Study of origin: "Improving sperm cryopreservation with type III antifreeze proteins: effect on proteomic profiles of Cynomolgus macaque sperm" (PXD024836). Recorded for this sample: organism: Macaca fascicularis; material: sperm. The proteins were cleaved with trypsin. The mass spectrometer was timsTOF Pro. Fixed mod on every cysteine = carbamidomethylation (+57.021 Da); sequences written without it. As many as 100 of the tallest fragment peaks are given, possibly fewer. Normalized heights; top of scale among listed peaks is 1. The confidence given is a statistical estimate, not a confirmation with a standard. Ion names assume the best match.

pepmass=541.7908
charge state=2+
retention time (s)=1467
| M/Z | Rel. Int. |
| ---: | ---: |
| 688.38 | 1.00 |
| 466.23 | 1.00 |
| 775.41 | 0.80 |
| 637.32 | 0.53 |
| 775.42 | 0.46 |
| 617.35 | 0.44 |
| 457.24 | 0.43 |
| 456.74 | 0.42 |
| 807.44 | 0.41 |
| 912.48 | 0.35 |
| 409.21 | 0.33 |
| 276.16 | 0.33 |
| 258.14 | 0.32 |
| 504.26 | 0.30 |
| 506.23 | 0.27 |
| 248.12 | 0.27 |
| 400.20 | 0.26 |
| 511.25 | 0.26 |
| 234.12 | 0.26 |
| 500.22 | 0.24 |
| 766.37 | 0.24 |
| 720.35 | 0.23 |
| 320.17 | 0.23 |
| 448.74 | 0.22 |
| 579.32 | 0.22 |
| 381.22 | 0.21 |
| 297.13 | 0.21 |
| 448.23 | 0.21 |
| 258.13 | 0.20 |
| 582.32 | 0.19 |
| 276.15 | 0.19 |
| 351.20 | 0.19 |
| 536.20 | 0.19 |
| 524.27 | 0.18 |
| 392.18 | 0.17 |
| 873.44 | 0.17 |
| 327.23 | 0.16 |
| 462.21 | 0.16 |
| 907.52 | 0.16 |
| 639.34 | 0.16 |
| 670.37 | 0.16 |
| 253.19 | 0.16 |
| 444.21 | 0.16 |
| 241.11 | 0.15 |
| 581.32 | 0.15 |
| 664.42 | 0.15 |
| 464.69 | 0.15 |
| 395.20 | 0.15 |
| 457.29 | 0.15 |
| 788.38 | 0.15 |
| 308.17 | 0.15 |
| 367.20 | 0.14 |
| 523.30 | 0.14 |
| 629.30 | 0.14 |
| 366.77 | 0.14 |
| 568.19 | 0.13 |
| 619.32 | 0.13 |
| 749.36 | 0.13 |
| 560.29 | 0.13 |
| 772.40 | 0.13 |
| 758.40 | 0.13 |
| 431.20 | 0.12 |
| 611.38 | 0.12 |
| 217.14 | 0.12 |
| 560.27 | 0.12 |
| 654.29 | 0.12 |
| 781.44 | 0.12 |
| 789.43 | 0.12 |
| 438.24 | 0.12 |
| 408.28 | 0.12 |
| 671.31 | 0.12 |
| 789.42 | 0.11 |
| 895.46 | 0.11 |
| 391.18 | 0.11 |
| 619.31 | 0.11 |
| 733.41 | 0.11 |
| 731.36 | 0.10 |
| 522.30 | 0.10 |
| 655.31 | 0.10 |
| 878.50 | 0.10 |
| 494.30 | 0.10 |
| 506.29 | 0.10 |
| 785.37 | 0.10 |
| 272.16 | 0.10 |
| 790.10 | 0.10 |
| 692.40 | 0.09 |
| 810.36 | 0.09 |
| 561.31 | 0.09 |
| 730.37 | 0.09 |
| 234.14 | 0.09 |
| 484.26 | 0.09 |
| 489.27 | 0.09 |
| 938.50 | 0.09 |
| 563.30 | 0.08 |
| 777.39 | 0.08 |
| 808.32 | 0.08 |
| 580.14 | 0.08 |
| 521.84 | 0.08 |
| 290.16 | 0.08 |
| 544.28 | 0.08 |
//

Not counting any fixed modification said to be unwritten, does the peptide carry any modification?
The answer is no.

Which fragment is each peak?
258.14 y2-H2O
272.16 internal SAL
276.16 y2
290.16 b3-H2O
308.17 b3
391.18 y3
395.20 b4
438.24 a5
448.23 b5-H2O
456.74 y8++
457.24 y8++ M+1
466.23 b5
504.26 y4
561.31 b6-H2O
579.32 b6
617.35 y5
664.42 a7
670.37 y6-H2O
688.38 y6
692.40 b7
758.40 y7-NH3
775.42 y7
789.43 b8-H2O
807.44 b8
895.46 y8-NH3
912.48 y8

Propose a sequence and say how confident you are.
GIHSALLDEK
Probability correct: 99%